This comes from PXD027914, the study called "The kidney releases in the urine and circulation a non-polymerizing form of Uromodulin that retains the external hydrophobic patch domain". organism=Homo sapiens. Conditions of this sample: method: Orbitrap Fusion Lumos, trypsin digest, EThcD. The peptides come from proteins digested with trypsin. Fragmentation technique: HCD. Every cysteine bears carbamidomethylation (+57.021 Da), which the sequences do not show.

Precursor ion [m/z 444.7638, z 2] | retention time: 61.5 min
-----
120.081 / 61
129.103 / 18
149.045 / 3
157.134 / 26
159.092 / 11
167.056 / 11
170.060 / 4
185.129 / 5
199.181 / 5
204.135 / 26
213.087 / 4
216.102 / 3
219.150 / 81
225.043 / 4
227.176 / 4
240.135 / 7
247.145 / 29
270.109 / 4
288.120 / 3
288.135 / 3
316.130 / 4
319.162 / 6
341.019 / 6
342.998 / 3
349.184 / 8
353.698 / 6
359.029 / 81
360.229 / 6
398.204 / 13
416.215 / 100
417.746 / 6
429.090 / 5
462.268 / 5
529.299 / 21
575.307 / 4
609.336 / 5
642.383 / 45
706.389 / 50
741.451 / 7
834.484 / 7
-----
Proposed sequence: FVLLPDGK (99%)
Modified residues: none
Elemental formula: C43H69N9O11
Monoisotopic mass: 887.5117 Da
Share of listed intensity explained: 61%
Cleavages seen: 6 of 7
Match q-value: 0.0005
Protein match: Pro-epidermal growth factor (EGF, P01133)
Taxon: Homo sapiens
Neutral mass: 887.513 Da
Specificity: one end was not made by the enzyme
Order taken from the database: G7-K8
Identified fragments: 416.215 [y4+], 219.150 [a2+], 120.081 [F immonium], 642.383 [y6+], 247.145 [b2+], 204.135 [y2+], 529.299 [y5+], 129.103 [y1-H2O+], 398.204 [y4-H2O+], 741.451 [y7+], 319.162 [y3+], 360.229 [b3+], 199.181 [int LL-CO], 227.176 [int LL], 270.109 [int PDG], 213.087 [int PD]